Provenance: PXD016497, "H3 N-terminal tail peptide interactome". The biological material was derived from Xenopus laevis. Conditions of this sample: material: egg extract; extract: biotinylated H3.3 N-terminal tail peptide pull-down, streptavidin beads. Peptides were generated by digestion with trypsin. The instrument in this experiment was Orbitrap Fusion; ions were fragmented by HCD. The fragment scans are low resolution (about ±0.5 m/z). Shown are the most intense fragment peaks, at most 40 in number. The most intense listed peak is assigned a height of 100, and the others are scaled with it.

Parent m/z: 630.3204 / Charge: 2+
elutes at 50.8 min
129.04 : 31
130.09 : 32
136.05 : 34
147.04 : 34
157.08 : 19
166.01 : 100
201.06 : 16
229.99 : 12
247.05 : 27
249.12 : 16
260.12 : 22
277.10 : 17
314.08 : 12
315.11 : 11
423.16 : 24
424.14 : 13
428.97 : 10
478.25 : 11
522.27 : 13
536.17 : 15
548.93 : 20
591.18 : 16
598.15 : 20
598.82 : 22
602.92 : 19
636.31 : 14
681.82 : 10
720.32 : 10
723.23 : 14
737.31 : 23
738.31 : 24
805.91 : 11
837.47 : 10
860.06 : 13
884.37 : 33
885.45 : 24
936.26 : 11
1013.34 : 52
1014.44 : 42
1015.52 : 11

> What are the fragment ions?
1013.34 y8, 1014.44 y8 M+1, 147.04 y1, 136.05 imm Y, 884.37 y7, 129.04 y1-H2O, 247.05 b2, 423.16 y3, 885.45 y7 M+1, 738.31 b6, 737.31 y6, 260.12 y2, 636.31 y5, 522.27 y4

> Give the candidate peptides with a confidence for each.
#1 VM(ox)EFTNVYIK (0.99)

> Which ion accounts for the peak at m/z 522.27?
m/z 522.27 is identified as y4, representing the last 4 residues (VYIK), charge 1+.

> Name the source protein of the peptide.
Embryonic polyadenylate-binding protein A (epabp-a, Q98SP8), residues 187 to 196; the same sequence is also encoded elsewhere (other genes: 4).

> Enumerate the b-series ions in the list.
b2 and b6.